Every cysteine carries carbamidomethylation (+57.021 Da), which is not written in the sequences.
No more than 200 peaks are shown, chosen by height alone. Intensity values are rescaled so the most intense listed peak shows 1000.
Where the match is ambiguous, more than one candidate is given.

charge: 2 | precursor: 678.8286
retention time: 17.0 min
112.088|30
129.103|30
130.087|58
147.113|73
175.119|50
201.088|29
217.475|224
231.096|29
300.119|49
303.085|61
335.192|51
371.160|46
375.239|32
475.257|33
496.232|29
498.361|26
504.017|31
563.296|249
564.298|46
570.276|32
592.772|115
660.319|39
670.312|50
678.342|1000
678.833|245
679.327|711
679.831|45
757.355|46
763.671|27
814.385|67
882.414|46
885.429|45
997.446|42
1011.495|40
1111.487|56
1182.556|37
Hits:
- AEQQGRPDDNVK [probable]
Formula: C54H89N19O22
Calculated monoisotopic mass: 1355.6430 Da
Precursor mass error: -0.2 ppm
Explained intensity: 20%
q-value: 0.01
From protein: Adenylate kinase isoenzyme 5 (AK5, Q9Y6K8)
Residues: 258-269
Organism: Homo sapiens
Precursor neutral mass: 1355.643 Da
Peak identities: {"112.088": "immonium R-NH3", "129.103": "y1-H2O", "130.087": "y1-NH3", "147.113": "y1", "201.088": "b2", "475.257": "y4", "570.276": "y10-NH3(2+)", "670.312": "precursor-NH3(2+)", "678.833": "precursor(2+)", "882.414": "b8", "997.446": "b9", "1011.495": "y9-NH3", "1111.487": "b10"}

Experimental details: Organism(s): Homo sapiens. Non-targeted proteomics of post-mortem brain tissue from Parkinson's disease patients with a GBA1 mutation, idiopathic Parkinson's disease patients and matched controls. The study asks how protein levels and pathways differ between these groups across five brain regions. Conditions of this sample: material: brain tissue; clinical group: idiopathic Parkinson's disease. The protein sample was treated with trypsin for digestion. Spectra were recorded on Q Exactive HF using HCD fragmentation.